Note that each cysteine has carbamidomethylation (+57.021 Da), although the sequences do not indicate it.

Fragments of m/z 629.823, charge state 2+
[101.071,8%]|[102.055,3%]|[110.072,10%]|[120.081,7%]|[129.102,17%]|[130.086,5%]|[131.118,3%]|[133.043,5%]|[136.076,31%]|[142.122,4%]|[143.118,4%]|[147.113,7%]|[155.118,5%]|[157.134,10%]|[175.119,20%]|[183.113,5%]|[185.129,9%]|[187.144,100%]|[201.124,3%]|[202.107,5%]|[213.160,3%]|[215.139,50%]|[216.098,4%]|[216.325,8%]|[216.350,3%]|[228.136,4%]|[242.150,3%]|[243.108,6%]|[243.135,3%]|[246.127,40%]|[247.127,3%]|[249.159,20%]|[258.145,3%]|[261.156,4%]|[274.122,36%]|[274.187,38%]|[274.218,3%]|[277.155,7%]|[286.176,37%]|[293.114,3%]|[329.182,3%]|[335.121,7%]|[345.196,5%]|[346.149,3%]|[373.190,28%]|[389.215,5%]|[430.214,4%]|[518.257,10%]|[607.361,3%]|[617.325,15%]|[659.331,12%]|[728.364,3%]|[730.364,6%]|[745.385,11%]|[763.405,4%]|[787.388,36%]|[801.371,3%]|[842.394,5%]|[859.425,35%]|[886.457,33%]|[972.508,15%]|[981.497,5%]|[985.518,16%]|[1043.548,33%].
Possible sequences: {"CLVVGAGPCGLR": "99%"}
Formula: C52H91N17O15S2
Theoretical neutral mass: 1257.6322 Da
Bond coverage: 6 of 11
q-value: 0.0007
Protein: [F-actin]-monooxygenase MICAL1 (Mical1, Q8VDP3)
Location: 87-98
Species: Mus musculus
Measured neutral mass: 1257.631 Da
Residues whose order the peaks leave open: C1-L2, G7-L11
Labelled peaks: 175.119 y1; 659.331 y6; 730.364 y7; 787.388 y8; 886.457 y9; 985.518 y10; 274.122 b2; 373.190 b3; 133.043 a1; 246.127 a2; 345.196 a3; 228.136 VGA internal
Looks chimeric with: TIALNQVEDVR, 2+, precursor 629.34. Ions: 215.139 b2; 274.187 y2; 286.176 b3; 389.215 y3; 518.257 y4; 617.325 y5; 745.385 y6; 859.425 y7; 972.508 y8; 1043.548 y9

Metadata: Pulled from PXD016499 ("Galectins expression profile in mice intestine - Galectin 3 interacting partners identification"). The sample originates from Mus musculus. Recorded for this sample: strain: C57BL/6; material: jejunum enterocytes. Digestion was done with trypsin. Which fragmentation method? HCD.